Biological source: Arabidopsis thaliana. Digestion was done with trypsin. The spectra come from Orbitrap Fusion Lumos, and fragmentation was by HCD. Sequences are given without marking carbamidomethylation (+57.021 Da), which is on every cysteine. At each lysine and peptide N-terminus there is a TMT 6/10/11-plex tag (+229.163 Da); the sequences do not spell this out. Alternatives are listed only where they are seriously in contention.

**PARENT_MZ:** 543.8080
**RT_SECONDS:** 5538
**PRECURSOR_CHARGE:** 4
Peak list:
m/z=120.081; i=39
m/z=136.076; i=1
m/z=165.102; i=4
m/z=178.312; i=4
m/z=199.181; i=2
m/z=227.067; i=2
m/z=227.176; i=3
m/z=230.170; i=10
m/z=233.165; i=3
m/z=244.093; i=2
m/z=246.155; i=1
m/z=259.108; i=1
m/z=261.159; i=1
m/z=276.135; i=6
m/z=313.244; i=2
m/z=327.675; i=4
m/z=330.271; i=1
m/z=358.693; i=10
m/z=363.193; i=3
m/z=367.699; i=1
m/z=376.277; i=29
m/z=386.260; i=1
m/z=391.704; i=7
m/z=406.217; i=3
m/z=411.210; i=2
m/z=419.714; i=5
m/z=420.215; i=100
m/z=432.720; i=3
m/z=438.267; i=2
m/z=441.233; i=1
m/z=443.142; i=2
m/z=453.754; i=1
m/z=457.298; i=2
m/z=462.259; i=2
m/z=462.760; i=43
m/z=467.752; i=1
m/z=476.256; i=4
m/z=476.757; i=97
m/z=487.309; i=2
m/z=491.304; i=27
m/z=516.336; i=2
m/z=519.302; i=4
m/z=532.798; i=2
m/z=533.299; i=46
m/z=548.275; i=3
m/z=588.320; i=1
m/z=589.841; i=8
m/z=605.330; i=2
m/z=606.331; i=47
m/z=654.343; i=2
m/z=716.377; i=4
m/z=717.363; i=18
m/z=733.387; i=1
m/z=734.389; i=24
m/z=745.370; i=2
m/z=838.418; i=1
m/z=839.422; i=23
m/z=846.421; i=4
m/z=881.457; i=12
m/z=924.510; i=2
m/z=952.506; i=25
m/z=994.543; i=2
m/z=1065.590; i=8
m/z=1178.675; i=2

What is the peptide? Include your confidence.
AHTDAGGIILLFQDDK, 0.90; AHTDAGGLILLFQDDK, 0.05
Mass alone cannot separate the I and L versions.

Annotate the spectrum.
120.081  immonium F
199.181  internal-II-CO
227.176  internal-II
230.170  tag ion
244.093  internal-QD
246.155  y2++
261.159  b3-H2O++
276.135  internal-FQ
327.675  b4++
358.693  y4-H2O++
363.193  b5++
367.699  y4++
376.277  y1
391.704  b6++
411.210  b7-H2O++
420.215  b7++
432.720  y5-NH3++
438.267  b2
441.233  y5++
467.752  b8-H2O++
476.757  b8++
491.304  y2
533.299  b9++
588.320  y3-H2O
589.841  b10++
606.331  y3
654.343  b4
716.377  y4-H2O
717.363  y4-NH3
734.389  y4
839.422  b7
881.457  y5
924.510  a8
952.506  b8
994.543  y6
1065.590  b9
1178.675  b10

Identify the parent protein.
1-aminocyclopropane-1-carboxylate oxidase 2 (ACO2, Q41931), residues 179 to 194; number of other genes with the same peptide: 6.